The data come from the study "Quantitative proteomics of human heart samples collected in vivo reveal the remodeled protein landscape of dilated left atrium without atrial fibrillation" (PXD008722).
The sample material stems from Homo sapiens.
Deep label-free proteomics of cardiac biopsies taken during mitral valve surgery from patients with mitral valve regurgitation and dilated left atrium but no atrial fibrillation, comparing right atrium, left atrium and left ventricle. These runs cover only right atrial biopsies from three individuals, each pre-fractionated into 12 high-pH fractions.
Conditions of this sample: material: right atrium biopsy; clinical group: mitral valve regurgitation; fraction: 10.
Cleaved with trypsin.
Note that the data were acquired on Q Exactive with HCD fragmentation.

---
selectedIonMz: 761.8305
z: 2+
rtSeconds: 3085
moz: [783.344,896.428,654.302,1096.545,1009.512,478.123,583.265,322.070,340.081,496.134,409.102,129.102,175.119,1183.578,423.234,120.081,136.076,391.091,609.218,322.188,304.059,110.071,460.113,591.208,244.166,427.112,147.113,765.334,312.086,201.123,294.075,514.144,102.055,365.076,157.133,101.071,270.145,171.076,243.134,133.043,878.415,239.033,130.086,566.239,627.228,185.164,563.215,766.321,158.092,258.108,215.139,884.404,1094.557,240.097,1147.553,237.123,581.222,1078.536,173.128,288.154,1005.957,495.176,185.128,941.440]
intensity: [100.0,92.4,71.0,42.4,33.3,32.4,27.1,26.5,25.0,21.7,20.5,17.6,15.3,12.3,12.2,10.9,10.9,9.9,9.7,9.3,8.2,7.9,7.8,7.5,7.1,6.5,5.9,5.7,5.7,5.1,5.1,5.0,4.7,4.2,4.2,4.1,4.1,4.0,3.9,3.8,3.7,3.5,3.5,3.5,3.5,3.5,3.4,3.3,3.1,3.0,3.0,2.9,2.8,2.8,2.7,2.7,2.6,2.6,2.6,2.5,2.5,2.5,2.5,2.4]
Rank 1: C(+47.98)STSSLLEAC(+57.02)TFR
Confidence: 0.85
Other possibilities: nothing close
Calculated monoisotopic mass: 1521.6439 Da | Error: +1.6 ppm | Matched intensity: 77% | Backbone bonds with an ion: 11 of 12 | Observed mass: 1521.646 Da
Interpreted peaks:
| m/z | ion |
|---|---|
| 175.119 | y1 |
| 322.188 | y2 |
| 423.234 | y3 |
| 583.265 | y4 |
| 654.302 | y5 |
| 783.344 | y6 |
| 896.428 | y7 |
| 1009.512 | y8 |
| 1096.545 | y9 |
| 1183.578 | y10 |
| 239.033 | b2 |
| 340.081 | b3 |
| 427.112 | b4 |
| 514.144 | b5 |
| 627.228 | b6 |
| 158.092 | y1-17 |
| 566.239 | y4-17 |
| 765.334 | y6-18 |
| 766.321 | y6-17 |
| 878.415 | y7-18 |
| 1078.536 | y9-18 |
| 322.070 | b3-18 |
| 409.102 | b4-18 |
| 496.134 | b5-18 |
| 609.218 | b6-18 |
| 312.086 | a3 |
| 173.128 | internal SL-28 |
| 201.123 | internal SL |
| 215.139 | internal LE-28 |
| 243.134 | internal LE |
| 270.145 | internal SSL-18 |
| 288.154 | internal SSL |
| 102.055 | imm(E) |
| 120.081 | imm(F) |
| 133.043 | imm(C(cam)) |